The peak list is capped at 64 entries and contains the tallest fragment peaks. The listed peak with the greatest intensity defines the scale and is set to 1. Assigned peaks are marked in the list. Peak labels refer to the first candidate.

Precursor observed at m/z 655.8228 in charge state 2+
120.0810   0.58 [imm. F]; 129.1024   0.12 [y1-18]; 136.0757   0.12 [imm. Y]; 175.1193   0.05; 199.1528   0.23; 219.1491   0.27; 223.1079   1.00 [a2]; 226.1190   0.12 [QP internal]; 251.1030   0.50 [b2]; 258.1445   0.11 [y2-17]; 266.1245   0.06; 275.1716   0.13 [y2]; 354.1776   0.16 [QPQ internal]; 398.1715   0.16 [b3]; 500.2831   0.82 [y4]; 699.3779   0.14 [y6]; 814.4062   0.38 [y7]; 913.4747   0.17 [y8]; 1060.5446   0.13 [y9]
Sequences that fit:
1) SYFVDAQPQQK 0.99
PTMs: none
Chemical formula: C59H87N15O19
Calculated monoisotopic mass: 1309.6303 Da
Mass error: +0.6 ppm
Intensity explained: 88%
Backbone bonds with an ion: 6 of 10
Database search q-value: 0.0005
Measured neutral mass: 1309.631 Da
Cleavage: one end was not made by the enzyme

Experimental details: Peptides were produced with trypsin as the protease.